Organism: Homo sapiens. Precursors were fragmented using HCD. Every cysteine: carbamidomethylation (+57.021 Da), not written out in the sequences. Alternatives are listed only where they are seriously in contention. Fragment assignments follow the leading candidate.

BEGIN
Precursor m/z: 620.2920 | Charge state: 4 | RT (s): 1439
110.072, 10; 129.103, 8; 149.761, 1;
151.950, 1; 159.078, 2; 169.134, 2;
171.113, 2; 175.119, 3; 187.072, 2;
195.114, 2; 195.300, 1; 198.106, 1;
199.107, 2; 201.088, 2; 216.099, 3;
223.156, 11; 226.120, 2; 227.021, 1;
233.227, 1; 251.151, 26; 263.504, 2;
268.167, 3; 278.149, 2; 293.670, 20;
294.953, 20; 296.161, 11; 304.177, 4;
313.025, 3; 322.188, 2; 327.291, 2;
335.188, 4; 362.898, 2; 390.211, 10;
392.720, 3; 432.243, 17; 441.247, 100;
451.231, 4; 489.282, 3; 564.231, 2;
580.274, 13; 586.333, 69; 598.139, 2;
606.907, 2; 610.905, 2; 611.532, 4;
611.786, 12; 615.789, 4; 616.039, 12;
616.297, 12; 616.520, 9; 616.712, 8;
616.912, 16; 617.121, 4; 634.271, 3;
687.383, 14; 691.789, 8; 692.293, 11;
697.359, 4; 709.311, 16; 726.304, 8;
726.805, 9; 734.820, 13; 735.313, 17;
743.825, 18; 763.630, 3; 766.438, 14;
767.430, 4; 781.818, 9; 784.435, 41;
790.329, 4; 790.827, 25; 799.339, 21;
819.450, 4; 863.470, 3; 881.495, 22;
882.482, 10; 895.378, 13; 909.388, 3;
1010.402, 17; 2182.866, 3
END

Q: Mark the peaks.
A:
m/z 110.072: immonium H
m/z 159.078: internal-EG-CO
m/z 171.113: internal-PT-CO
m/z 175.119: y1
m/z 187.072: internal-EG
m/z 195.114: internal-PP
m/z 199.107: internal-PT
m/z 201.088: internal-AE
m/z 216.099: internal-SQ
m/z 223.156: a2
m/z 226.120: b4^2
m/z 251.151: b2
m/z 278.149: internal-PPT-H2O
m/z 293.670: y5^2
m/z 296.161: internal-PPT
m/z 304.177: b3-H2O
m/z 322.188: b3
m/z 335.188: y6-H2O^2
m/z 390.211: y3
m/z 392.720: y7^2
m/z 432.243: y8-H2O^2
m/z 441.247: y8^2
m/z 451.231: b4
m/z 489.282: y4
m/z 580.274: b5
m/z 586.333: y5
m/z 615.789: prec-H2O^4
m/z 616.039: prec-NH3^4
m/z 634.271: b11^2
m/z 687.383: y6
m/z 691.789: b12^2
m/z 692.293: b12^2 iso1
m/z 709.311: b6
m/z 726.304: b13-H2O^2
m/z 726.805: b13-NH3^2
m/z 735.313: b13^2
m/z 784.435: y7
m/z 790.329: b14-H2O^2
m/z 790.827: b14-NH3^2
m/z 799.339: b14^2
m/z 863.470: y8-H2O
m/z 881.495: y8
m/z 895.378: b8
m/z 1010.402: b9

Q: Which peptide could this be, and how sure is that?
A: HLAEEEGEDKEDSQPPTPVSQR
How sure: 0.99
Next best: none in contention